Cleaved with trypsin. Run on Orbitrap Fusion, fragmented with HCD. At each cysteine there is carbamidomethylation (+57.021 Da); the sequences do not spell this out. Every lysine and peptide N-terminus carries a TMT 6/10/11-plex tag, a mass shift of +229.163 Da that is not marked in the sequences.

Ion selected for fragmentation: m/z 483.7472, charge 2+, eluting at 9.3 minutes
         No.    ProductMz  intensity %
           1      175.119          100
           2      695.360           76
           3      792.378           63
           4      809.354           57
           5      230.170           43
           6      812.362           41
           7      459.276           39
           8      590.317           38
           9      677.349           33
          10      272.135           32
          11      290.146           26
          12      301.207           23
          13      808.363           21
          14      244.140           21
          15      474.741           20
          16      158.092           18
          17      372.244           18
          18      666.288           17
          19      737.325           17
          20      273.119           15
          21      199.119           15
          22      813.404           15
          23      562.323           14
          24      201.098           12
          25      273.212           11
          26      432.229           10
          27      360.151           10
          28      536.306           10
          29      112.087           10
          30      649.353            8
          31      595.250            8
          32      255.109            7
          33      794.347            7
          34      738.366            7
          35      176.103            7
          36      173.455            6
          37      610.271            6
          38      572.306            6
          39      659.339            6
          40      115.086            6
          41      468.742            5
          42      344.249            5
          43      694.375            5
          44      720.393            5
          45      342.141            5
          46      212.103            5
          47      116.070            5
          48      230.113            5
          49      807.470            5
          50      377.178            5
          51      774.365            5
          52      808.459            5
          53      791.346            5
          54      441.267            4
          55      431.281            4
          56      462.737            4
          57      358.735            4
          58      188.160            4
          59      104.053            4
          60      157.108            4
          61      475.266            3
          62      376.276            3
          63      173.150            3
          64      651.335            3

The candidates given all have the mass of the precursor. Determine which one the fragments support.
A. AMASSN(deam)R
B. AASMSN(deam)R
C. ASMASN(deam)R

Choice B, AASMSN(deam)R.

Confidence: 99%
Fragment annotation: 175.119 = y1; 290.146 = y2; 377.178 = y3; 595.250 = y5; 666.288 = y6; 301.207 = b1; 372.244 = b2; 459.276 = b3; 590.317 = b4; 677.349 = b5; 792.378 = b6; 157.108 = y1-18; 158.092 = y1-17; 272.135 = y2-18; 273.119 = y2-17; 360.151 = y3-17; 441.267 = b3-18; 572.306 = b4-18; 659.339 = b5-18; 774.365 = b6-18; 273.212 = a1; 344.249 = a2; 431.281 = a3; 562.323 = a4; 649.353 = a5; 474.741 = p-18^2; 104.053 = imm M; 112.087 = imm R-17; 230.170 = intact tag